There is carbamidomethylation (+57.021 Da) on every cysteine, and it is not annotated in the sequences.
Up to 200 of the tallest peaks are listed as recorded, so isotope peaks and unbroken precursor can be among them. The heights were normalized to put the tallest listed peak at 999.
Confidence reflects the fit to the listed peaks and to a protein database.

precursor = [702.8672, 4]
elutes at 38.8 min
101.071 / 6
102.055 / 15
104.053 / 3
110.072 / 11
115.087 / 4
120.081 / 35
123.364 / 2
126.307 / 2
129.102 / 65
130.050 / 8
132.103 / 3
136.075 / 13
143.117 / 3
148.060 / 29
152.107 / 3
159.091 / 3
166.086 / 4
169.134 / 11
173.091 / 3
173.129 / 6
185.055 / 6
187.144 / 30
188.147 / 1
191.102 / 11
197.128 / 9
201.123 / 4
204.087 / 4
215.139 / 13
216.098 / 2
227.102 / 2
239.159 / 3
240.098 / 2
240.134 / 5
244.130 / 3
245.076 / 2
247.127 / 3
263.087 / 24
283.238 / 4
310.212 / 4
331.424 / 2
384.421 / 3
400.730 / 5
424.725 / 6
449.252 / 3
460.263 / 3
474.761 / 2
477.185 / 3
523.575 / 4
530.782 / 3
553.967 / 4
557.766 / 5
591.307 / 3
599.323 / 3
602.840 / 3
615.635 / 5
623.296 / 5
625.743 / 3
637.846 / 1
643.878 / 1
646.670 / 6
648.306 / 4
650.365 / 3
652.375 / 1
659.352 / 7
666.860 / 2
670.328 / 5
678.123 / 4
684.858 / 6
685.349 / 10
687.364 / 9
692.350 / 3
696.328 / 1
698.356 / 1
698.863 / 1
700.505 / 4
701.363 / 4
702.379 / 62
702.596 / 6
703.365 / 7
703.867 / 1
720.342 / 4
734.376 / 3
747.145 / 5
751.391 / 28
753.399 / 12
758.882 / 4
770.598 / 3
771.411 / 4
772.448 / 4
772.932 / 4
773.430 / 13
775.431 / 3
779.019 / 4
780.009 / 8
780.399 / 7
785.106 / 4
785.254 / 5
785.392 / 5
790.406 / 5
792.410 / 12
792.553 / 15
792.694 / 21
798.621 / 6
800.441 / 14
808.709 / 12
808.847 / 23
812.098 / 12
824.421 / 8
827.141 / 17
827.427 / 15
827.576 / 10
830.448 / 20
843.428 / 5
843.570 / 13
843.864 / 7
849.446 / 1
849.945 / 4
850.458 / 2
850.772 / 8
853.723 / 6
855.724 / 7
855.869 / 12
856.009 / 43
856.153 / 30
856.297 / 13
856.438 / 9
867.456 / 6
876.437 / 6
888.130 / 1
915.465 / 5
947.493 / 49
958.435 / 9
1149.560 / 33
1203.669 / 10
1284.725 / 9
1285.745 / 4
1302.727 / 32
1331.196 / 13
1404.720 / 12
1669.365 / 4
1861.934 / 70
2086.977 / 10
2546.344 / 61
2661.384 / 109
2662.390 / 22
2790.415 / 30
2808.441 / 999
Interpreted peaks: 148.06 = y1, 263.09 = y2, 947.49 = y8, 1149.56 = y10, 623.30 = b5, 751.39 = b6, 424.73 = b7++, 1203.67 = b10, 1302.73 = b11, 772.93 = b13++, 830.45 = b14++, 553.97 = b14+++, 1861.93 = b16, 773.43 = b20+++, 2546.34 = b22, 849.45 = b22+++, 2661.38 = b23, 1331.20 = b23++, 130.05 = y1-H2O, 245.08 = y2-H2O, 1284.73 = b11-H2O, 698.36 = precursor-H2O++++, 1404.72 = precursor++, 2808.44 = precursor, 101.07 = imm. Q, 102.06 = imm. E, 104.05 = imm. M, 120.08 = imm. F, 2662.39 = b23 iso1
Top candidate: FRSTMKPVQKVLEDSDLKKSDIDE - probable
Chemical formula: C121H202N32O42S
Precursor error: +0.8 ppm
Protein match: Endoplasmic reticulum chaperone BiP (Hspa5, P20029)
Residues: 336-359
Measured neutral mass: 2807.440 Da
Residues the ladder does not order: F1-M5, V8-K10, L12-E13, S15-D16, L17-S20, D21-I22

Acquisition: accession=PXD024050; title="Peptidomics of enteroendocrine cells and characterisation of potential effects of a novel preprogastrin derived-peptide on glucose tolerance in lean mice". Sample from Mus musculus. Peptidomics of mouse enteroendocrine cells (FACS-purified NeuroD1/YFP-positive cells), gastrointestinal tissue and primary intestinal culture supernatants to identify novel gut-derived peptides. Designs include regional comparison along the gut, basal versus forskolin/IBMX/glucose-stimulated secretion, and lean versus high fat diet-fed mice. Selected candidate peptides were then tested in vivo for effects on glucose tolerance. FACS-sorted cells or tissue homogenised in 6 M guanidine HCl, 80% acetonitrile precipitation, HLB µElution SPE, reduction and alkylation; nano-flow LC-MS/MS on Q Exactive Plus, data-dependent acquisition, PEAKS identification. No enzymatic digestion preceded the measurement of these peptides.